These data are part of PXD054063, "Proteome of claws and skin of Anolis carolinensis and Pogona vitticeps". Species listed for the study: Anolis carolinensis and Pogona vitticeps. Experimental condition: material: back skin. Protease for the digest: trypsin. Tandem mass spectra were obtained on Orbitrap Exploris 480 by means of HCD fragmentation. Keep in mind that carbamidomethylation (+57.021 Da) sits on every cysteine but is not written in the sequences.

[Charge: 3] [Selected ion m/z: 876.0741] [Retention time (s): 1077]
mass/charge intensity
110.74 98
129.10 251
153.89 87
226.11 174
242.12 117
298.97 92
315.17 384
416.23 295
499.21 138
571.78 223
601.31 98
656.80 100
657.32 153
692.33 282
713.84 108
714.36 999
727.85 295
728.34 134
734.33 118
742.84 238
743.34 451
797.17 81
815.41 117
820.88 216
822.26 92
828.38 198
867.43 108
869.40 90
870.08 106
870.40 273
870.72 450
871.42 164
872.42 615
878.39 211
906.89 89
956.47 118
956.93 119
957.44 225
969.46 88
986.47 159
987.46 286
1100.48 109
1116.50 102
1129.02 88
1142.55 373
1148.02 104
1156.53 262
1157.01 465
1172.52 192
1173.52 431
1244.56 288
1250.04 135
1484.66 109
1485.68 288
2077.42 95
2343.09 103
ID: KGEP[Oxidation]GTAGNKGEP[Oxidation]GAAGENGTP[Oxidation]GQP[Oxidation]GAR
Chance of being right: 70%
Observed mass: 2625.200 Da
Annotated peaks:
y4	416.23
y6	601.31
y7	714.36
y8	815.41
y9	872.42
y10	986.47
y12	1172.52
y16	1484.66
y16²⁺	742.84
y25²⁺	1156.53
b3	315.17
b7	657.32
b9	828.38
b10	956.47
b12	1142.55
b12²⁺	571.78
b14²⁺	656.80
b15²⁺	692.33
b16²⁺	727.85
b18²⁺	820.88
b21²⁺	956.93
y16-NH3²⁺	734.33
y25-NH3²⁺	1148.02
b19-NH3²⁺	869.40
precursor-H2O³⁺	870.08
precursor-NH3³⁺	870.40
int(QP[Oxidation])	242.12
int(P[Oxidation]GAAGE)	499.21
b21²⁺ M+1	957.44